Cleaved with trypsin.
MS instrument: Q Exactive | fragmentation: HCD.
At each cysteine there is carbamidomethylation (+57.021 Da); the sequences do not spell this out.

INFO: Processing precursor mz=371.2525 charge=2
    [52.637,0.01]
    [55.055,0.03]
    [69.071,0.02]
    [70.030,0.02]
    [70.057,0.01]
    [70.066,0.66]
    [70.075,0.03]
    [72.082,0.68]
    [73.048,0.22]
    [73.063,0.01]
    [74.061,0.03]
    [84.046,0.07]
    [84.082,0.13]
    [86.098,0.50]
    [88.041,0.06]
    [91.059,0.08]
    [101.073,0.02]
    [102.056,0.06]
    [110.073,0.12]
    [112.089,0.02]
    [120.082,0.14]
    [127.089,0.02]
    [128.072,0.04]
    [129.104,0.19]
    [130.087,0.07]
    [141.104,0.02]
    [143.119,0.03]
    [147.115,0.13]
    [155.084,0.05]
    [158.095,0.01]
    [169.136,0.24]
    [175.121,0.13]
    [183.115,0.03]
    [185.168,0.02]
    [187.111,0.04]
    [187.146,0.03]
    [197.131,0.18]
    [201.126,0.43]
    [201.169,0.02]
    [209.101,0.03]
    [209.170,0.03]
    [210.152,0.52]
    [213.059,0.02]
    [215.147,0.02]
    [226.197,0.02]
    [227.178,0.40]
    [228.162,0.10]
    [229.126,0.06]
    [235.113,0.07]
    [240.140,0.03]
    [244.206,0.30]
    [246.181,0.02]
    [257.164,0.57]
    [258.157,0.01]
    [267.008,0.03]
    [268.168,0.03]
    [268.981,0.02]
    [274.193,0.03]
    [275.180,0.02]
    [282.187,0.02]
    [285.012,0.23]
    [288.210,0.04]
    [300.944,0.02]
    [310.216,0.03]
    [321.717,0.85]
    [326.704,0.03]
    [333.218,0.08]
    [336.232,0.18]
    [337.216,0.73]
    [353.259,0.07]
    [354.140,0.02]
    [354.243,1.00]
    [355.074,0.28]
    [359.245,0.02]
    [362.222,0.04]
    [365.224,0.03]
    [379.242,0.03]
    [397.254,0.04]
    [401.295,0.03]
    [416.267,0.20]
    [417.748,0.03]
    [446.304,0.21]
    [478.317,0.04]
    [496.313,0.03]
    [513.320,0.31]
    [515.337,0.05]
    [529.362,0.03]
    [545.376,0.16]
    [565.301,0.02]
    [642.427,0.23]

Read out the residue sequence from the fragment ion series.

In neutral form, the 2+ precursor at m/z 371.2525 has a mass of 740.490 Da.

In the y series, reading runs from the C-terminus and begins at water plus a proton (19.018):
y1 147.115: +128.097 = K
y2 246.181: +99.066 = V
y3 333.218: +87.037 = S
y4 446.304: +113.086 = L/I
y5 545.376: +99.072 = V
y6 642.427: +97.051 = P
From the last y ion to the whole peptide (MH+): 99.07 = V

The matched peptide is VPVISVK, calculated mass 740.480 Da. The ladders do not distinguish L from I.

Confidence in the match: 99%
Assignments:
70.066,immonium P
72.082,immonium V
84.082,immonium K-NH3
86.098,immonium L/I
129.104,y1-H2O
130.087,y1-NH3
147.115,y1
169.136,a2
197.131,b2
246.181,y2
310.216,int. PVI
321.717,y6²⁺
333.218,y3
446.304,y4
545.376,y5
642.427,y6